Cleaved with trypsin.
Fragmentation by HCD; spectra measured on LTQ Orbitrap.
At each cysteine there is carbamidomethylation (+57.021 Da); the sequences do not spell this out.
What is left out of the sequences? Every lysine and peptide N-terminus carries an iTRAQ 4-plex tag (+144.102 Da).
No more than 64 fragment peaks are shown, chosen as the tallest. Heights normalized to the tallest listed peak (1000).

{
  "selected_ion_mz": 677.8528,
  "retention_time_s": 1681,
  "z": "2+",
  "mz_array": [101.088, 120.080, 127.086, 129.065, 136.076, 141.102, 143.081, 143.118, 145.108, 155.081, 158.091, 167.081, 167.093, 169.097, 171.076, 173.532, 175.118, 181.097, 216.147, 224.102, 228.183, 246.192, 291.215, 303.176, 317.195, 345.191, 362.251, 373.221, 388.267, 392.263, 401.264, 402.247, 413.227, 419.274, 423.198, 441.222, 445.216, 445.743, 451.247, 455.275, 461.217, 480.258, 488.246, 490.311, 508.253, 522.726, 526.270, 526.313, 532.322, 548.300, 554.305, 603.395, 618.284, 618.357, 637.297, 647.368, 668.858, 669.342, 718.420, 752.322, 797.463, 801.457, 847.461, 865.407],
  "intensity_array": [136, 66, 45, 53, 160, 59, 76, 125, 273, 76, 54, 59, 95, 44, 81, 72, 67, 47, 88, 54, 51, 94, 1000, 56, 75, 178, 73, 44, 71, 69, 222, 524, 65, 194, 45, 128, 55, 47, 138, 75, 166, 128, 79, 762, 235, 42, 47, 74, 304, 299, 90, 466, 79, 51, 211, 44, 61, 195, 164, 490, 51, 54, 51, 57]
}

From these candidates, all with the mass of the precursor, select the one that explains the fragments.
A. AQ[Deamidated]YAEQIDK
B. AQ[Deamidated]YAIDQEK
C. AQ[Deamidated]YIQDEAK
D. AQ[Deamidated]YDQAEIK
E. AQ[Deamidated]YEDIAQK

The peptide is AQ[Deamidated]YEDIAQK (E). In terms of matched b and y ions, the counts are 5 for A, 5 for B, 6 for C, 5 for D and 12 for E.

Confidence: 99%
Assigned peaks: [(291.22, "y1"), (419.27, "y2"), (490.31, "y3"), (603.40, "y4"), (718.42, "y5"), (847.46, "y6"), (216.15, "b1"), (345.19, "b2"), (508.25, "b3"), (637.30, "b4"), (752.32, "b5"), (865.41, "b6"), (401.26, "y2-H2O"), (402.25, "y2-NH3"), (317.20, "a2"), (480.26, "a3"), (668.86, "prec-H2O^2+"), (669.34, "prec-NH3^2+"), (136.08, "immonium Y"), (145.11, "whole tag")]